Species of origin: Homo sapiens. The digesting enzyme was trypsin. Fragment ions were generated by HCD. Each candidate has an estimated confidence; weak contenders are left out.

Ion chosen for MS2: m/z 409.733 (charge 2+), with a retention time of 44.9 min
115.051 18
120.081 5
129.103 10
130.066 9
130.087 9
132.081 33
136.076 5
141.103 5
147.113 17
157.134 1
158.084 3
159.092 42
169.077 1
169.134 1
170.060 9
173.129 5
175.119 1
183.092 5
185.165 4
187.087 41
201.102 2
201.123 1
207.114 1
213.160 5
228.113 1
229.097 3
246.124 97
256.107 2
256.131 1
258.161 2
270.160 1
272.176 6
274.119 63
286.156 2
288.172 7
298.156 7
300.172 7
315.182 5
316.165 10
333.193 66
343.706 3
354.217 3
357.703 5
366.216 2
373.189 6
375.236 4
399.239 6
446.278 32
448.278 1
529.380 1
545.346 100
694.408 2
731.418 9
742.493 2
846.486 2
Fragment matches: 545.346 (y4), 246.124 (a2), 333.193 (y2), 274.119 (b2), 159.092 (Imm-W), 446.278 (y3), 147.113 (y1), 129.103 (y1-H2O), 316.165 (y2-NH3), 130.087 (y1-NH3), 300.172 (int(LW)), 373.189 (b3), 272.176 (int(LW-CO)), 399.239 (int(WVL)), 213.160 (int(VL)), 357.703 (y5-NH3^2), 315.182 (y2-H2O), 185.165 (int(VL-CO)), 286.156 (int(WV)), 258.161 (int(WV-CO)), 366.216 (y5^2), 256.107 (b2-H2O)
Putative IDs:
1) SWVLWK (99%)
Modifications: none
Calculated monoisotopic mass: 817.4487 Da
Intensity explained: 72%
Backbone bonds with an ion: 5 of 5
Measured neutral mass: 817.451 Da
Order not shown by the fragments: none